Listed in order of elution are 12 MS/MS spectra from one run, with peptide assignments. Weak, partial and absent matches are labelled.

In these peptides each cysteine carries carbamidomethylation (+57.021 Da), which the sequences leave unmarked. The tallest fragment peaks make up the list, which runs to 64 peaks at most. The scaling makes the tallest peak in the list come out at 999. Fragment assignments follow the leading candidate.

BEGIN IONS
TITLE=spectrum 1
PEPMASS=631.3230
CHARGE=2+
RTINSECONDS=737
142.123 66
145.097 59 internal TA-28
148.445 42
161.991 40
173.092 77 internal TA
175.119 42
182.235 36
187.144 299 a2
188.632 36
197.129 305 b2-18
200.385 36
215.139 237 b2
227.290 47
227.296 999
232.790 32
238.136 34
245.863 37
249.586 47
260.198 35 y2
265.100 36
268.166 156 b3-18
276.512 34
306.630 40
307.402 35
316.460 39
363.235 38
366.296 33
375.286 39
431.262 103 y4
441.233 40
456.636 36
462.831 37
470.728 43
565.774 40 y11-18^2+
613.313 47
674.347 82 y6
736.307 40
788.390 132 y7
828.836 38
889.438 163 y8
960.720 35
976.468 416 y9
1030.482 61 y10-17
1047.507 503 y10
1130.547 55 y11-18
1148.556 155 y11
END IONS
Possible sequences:
#1 ITASTNNEGNLK [99%]
Calculated monoisotopic mass: 1260.6310 Da
Intensity explained: 58%

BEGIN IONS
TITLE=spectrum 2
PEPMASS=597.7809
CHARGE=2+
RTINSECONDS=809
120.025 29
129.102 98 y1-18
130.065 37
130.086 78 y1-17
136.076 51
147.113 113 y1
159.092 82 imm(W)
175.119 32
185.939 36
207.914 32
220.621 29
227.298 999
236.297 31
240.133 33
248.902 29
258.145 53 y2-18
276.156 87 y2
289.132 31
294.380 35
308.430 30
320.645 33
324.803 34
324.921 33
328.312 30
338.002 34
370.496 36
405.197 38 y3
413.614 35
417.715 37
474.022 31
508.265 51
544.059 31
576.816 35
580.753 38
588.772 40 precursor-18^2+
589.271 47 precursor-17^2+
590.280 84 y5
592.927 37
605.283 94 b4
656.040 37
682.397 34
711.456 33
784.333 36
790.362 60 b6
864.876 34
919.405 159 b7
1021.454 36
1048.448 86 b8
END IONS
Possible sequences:
#1 WFRN[Deamidated]GQEEK [90%]
Calculated monoisotopic mass: 1193.5465 Da
Intensity explained: 34%

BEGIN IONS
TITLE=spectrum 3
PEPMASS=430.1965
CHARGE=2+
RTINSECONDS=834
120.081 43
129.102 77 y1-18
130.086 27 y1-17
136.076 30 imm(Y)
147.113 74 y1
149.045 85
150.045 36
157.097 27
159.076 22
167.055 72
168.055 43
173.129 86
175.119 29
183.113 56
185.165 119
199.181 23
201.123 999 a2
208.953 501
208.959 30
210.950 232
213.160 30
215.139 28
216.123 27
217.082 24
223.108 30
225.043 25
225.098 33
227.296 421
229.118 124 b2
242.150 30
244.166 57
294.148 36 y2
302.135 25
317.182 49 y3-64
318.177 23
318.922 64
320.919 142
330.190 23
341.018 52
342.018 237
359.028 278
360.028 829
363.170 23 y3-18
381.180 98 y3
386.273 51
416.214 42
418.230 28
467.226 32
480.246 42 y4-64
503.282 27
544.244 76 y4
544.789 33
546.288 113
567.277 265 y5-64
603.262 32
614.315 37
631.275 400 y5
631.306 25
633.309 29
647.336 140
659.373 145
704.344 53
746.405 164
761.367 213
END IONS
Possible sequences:
#1 DLSYSM[Oxidation]K [90%]
Calculated monoisotopic mass: 858.3793 Da
Intensity explained: 32%

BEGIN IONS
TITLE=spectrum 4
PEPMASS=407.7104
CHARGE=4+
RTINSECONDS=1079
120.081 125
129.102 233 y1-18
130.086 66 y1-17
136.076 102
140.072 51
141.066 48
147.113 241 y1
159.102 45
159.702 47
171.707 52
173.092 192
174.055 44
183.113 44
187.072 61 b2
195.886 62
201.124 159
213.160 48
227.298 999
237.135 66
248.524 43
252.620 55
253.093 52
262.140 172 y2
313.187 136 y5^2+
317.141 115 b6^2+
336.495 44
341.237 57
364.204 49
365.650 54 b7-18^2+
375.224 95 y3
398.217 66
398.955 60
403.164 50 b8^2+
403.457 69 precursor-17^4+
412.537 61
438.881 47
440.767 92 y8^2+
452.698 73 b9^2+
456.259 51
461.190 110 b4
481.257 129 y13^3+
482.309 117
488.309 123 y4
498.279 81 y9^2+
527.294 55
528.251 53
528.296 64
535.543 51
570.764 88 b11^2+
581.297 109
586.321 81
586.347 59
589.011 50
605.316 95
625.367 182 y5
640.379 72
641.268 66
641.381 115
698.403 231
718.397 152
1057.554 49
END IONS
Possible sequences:
#1 ADHHATN[Deamidated]GVVHLIDK [99%]
Calculated monoisotopic mass: 1626.8114 Da
Intensity explained: 35%

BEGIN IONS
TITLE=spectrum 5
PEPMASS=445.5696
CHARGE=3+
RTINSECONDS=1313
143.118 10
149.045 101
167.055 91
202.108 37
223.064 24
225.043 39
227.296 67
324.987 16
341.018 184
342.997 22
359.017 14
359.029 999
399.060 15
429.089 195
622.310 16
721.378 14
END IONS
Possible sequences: none found

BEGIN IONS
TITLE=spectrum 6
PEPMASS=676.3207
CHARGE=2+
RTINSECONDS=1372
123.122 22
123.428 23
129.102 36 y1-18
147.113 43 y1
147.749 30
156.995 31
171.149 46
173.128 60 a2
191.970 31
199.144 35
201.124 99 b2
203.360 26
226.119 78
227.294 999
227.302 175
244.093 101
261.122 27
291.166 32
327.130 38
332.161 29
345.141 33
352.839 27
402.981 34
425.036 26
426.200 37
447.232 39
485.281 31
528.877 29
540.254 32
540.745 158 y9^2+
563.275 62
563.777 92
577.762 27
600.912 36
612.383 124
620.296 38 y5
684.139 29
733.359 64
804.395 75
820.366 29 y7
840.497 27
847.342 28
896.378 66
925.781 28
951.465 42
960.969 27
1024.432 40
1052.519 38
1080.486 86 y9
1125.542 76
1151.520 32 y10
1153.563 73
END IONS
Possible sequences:
#1 SLAPYAQ[Deamidated]DTQEK [55%]
#2 SLAPYAQDTQ[Deamidated]EK [5%]
#3 another sequence or form [40%]
These differ only in where the modification sits.

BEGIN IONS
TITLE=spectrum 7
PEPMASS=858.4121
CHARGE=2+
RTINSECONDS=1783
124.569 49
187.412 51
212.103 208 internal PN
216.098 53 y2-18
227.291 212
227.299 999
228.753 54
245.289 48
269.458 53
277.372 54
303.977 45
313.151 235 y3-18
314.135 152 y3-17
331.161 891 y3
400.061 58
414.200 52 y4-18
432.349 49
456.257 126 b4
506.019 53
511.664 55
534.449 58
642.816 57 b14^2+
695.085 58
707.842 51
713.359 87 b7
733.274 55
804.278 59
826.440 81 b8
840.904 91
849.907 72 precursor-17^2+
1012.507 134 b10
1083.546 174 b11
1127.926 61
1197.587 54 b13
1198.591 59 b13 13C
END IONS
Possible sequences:
#1 ALRDGAELGEAGGSTPNT [90%]
Calculated monoisotopic mass: 1714.8122 Da
Intensity explained: 52%

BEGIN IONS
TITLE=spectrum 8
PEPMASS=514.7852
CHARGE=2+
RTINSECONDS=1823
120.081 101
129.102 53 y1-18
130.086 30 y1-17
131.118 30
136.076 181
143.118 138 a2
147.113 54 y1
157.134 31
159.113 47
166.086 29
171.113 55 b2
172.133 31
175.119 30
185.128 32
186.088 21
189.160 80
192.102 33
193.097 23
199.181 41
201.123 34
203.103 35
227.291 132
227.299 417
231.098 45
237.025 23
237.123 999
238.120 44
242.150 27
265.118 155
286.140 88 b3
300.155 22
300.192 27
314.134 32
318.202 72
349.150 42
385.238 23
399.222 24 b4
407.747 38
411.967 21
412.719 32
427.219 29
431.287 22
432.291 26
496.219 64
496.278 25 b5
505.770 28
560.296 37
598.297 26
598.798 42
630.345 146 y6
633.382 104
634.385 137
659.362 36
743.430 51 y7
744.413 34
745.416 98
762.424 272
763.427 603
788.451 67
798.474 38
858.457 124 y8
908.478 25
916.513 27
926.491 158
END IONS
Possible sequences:
#1 AVDLPAVSEK [75%]
#2 another sequence or form [25%]

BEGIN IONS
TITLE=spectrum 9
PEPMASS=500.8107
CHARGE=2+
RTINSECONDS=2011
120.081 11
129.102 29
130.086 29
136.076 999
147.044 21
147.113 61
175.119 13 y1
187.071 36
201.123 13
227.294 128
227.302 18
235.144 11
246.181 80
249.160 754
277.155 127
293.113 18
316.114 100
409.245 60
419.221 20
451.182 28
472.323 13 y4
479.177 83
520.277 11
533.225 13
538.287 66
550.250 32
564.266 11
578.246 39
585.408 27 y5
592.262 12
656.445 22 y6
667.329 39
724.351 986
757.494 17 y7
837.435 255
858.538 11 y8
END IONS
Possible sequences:
#1 AATTAILIAR [90%]
Calculated monoisotopic mass: 999.6077 Da
Intensity explained: 2%

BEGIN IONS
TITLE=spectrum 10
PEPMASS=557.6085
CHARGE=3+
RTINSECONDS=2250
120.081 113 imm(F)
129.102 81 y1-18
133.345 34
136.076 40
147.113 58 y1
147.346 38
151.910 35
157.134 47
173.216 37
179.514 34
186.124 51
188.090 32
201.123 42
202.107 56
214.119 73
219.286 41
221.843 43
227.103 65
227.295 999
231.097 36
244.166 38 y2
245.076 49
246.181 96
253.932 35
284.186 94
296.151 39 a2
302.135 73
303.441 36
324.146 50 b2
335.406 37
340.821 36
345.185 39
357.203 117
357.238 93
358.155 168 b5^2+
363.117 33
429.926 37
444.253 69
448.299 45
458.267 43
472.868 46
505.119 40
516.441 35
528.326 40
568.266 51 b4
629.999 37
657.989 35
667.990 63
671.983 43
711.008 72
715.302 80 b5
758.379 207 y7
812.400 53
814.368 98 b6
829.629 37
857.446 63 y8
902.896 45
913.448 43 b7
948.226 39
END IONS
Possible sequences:
#1 HWPFM[Oxidation]VVNDAGR[Deamidated]PK [50%]
#2 HWPFM[Oxidation]VVN[Deamidated]DAGRPK [35%]
These differ only in where the modification sits.

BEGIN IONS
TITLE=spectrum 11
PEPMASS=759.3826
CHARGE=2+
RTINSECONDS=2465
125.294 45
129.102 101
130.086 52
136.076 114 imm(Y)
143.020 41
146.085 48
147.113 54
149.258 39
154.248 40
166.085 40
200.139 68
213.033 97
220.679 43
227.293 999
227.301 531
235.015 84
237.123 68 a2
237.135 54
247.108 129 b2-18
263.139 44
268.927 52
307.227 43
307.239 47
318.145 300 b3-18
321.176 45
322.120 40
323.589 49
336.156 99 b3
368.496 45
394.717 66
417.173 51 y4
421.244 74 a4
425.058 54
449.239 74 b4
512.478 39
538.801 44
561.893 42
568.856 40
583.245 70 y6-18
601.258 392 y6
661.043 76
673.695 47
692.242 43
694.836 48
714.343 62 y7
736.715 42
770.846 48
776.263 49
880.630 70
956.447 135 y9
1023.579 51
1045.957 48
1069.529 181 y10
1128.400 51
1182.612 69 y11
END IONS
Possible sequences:
#1 YTAILNQIPSHSSS [90%]
Calculated monoisotopic mass: 1516.7522 Da
Intensity explained: 34%

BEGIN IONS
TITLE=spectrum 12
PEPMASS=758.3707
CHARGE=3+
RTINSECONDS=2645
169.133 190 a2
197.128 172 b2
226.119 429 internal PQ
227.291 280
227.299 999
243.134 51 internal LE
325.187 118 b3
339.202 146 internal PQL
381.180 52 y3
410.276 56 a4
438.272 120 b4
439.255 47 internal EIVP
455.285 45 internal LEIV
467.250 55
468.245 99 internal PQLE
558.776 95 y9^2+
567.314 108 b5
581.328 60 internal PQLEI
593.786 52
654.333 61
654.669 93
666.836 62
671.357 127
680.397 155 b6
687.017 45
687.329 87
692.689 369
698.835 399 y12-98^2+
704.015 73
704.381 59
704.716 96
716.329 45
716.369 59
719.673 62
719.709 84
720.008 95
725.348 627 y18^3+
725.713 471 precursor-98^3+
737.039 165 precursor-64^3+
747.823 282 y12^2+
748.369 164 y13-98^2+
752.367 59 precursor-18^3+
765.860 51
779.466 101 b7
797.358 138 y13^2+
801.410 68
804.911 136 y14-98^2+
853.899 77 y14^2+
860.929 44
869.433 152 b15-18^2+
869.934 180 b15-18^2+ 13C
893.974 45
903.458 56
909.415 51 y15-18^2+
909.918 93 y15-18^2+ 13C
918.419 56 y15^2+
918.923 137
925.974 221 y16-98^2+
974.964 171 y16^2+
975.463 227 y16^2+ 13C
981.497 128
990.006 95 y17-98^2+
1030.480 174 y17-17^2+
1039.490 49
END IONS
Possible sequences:
#1 VPQLEIVPNS[Phospho]AEERLHSM[Oxidation]K [80%]
#2 another sequence or form [20%]

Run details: The material is from Homo sapiens. The enzyme used for digestion was trypsin. The instrument in this experiment was Orbitrap Exploris 480; ions were fragmented by HCD.